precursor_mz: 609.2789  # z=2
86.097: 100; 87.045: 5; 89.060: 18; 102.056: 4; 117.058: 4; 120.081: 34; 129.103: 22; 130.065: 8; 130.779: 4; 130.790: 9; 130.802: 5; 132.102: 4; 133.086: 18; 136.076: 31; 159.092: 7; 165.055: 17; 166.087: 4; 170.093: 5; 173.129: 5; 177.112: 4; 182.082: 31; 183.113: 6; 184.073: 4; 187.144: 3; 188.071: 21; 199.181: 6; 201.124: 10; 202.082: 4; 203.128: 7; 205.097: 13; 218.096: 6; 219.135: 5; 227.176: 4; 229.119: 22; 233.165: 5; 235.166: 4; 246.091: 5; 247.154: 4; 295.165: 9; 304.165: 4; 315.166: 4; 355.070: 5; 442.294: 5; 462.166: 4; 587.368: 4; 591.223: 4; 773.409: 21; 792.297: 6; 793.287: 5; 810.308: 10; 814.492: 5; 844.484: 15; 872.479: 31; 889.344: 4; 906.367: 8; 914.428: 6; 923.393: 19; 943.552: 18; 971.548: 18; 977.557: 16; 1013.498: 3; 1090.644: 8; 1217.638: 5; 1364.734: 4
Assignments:
| m/z | ion |
|---|---|
| 182.082 | y(1) |
| 295.165 | y(2) |
| 246.091 | b(2) |
| 462.166 | b(4) |
| 810.308 | b(7) |
| 923.393 | b(8) |
| 591.223 | b(5)-H2O |
| 792.297 | b(7)-H2O |
| 793.287 | b(7)-NH3 |
| 906.367 | b(8)-NH3 |
| 218.096 | a(2) |
| 315.166 | SNL internal |
| 86.097 | immonium L/I |
| 120.081 | immonium F |
| 136.076 | immonium Y |
Top hit: NMDTFSNLLY
Confidence: 99%
Next best: none in contention
Modifications: none
Error: -0.1 ppm
Explained intensity: 39%
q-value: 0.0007
Protein: Cell division cycle protein 23 homolog (CDC23, Q9UJX2)
Protein positions: 299-308
Precursor neutral mass: 1216.543 Da
Residues the ladder does not order: N1-M2, D3-T4, F5-N7
Probably mixed in: KLYNIWIRL, charge 2, m/z 609.87; its peaks: y(1) 132.102, y(4) 587.368, y(6) 814.492, y(7) 977.557, y(8) 1090.644

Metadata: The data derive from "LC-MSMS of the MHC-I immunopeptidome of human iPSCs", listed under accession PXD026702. The origin of the sample is Homo sapiens. Data were acquired on peptides that had not been treated with a protease. Mass spectrometer: Q Exactive HF.